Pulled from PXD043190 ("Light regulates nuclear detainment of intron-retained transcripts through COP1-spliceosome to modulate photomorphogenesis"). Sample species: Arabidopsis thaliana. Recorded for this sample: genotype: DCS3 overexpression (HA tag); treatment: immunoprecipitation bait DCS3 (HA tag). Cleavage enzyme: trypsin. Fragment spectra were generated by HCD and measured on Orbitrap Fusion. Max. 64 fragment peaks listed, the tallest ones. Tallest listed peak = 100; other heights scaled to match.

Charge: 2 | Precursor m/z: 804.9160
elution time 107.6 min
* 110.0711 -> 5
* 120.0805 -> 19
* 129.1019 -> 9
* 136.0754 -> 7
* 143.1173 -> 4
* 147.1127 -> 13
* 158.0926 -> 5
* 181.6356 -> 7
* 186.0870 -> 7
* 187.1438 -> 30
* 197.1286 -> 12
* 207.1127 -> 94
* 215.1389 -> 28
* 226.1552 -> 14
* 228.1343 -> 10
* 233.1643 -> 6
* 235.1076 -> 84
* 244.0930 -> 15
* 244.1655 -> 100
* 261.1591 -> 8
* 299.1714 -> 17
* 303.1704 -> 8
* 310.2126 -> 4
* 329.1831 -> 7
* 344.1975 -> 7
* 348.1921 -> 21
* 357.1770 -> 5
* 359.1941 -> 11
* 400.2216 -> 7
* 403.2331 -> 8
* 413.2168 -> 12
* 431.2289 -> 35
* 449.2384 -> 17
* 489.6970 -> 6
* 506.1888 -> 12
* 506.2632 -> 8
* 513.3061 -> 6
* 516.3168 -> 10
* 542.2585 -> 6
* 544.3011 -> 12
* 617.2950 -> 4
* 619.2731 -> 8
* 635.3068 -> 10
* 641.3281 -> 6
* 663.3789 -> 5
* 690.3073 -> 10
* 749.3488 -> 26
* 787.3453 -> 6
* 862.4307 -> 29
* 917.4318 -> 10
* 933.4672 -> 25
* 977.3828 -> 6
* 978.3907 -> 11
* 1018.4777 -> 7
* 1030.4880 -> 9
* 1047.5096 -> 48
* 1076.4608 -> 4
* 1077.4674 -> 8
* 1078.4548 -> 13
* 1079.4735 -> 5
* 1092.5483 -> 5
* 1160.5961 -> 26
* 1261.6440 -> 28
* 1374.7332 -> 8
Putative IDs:
- SFLTLNALNEFDPK [99%]
Modifications: none
Calculated monoisotopic mass: 1607.8195 Da
Matched intensity: 81%
Bonds covered: 12 of 13
Order not shown by the fragments: S1-F2
Fragment matches: F immonium at 120.0805, y1-H2O+ at 129.1019, y1+ at 147.1127, int(NA-CO) at 158.0926, int(NA) at 186.0870, int(LT-CO) at 187.1438, int(LT-H2O) at 197.1286, a2+ at 207.1127, int(LT) at 215.1389, y2-H2O+ at 226.1552, int(LN) at 228.1343, int(FL-CO) at 233.1643, b2+ at 235.1076, int(NE) at 244.0930, y2+ at 244.1655, int(FL) at 261.1591, int(LNA) at 299.1714, int(TLN) at 329.1831, b3+ at 348.1921, int(LNE) at 357.1770, y3+ at 359.1941, int(TLNA) at 400.2216, int(NALN) at 413.2168, b4-H2O+ at 431.2289, b4+ at 449.2384, int(NEFD) at 506.1888, y4+ at 506.2632, y5-H2O+ at 617.2950, y5+ at 635.3068, y6+ at 749.3488, y7+ at 862.4307, y8+ at 933.4672, y9-NH3+ at 1030.4880, y9+ at 1047.5096, y10+ at 1160.5961, y11+ at 1261.6440, y12+ at 1374.7332